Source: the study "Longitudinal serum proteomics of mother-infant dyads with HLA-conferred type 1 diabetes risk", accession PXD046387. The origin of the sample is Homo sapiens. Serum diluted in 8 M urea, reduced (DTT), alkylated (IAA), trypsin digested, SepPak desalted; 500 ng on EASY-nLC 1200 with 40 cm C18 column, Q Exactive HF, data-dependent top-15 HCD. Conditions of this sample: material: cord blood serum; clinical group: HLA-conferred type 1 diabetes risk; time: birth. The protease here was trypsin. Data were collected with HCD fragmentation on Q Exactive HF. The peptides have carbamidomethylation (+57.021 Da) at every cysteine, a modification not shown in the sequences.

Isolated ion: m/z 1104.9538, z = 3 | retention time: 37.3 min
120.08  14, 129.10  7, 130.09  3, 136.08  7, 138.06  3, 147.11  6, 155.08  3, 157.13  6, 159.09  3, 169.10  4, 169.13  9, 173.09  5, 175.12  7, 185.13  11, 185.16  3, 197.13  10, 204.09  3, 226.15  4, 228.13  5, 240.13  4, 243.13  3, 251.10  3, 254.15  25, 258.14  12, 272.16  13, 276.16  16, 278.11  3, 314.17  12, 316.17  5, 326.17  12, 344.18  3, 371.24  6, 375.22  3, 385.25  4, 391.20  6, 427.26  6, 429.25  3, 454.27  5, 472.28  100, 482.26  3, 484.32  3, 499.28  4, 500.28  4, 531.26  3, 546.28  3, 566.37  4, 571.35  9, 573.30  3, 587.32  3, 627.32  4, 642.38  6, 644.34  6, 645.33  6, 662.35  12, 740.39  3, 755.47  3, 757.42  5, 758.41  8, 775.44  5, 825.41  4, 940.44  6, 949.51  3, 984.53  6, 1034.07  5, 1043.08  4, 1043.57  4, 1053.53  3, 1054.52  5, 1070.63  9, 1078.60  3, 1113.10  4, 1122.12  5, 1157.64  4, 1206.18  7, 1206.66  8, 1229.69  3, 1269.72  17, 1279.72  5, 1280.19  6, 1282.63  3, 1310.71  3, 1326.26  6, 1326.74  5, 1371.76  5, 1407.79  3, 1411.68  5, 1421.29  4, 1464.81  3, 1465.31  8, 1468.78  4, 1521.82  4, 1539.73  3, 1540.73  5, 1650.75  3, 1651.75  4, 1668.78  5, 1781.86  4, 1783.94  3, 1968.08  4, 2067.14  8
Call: ATVLNYLPKCIRVSVQLEASPAFLAVPVEK (prob. 0.99)
PTMs: only the fixed ones
Precursor mass error: +2.4 ppm
Matched intensity: 73%
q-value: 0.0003
Fragment ions:
147.11 → y1
276.16 → y2
375.22 → y3
472.28 → y4
571.35 → y5
642.38 → y6
755.47 → y7
1070.63 → y10
1157.64 → y11
1269.72 → y23^2
1326.26 → y24^2
1407.79 → y25^2
1464.81 → y26^2
173.09 → b2
272.16 → b3
385.25 → b4
499.28 → b5
662.35 → b6
775.44 → b7
1043.08 → b18^2
1078.60 → b19^2
1122.12 → b20^2
1206.18 → b22^2
1371.76 → b25^2
1421.29 → b26^2
129.10 → y1-18
130.09 → y1-17
258.14 → y2-18
454.27 → y4-18
155.08 → b2-18
254.15 → b3-18
482.26 → b5-17
644.34 → b6-18
645.33 → b6-17
757.42 → b7-18
758.41 → b7-17
2067.14 → b18-18
1034.07 → b18-18^2
1113.10 → b20-18^2
157.13 → internal LA-28
169.10 → internal PA
169.13 → internal VP-28
185.13 → internal LA
197.13 → internal VP
226.15 → internal PK
228.13 → internal LN
243.13 → internal LE
278.11 → internal NY
314.17 → internal LEA
316.17 → internal PAF
326.17 → internal PVE
391.20 → internal LNY
429.25 → internal PAFL
120.08 → imm. F
136.08 → imm. Y
1465.31 → y26^2+i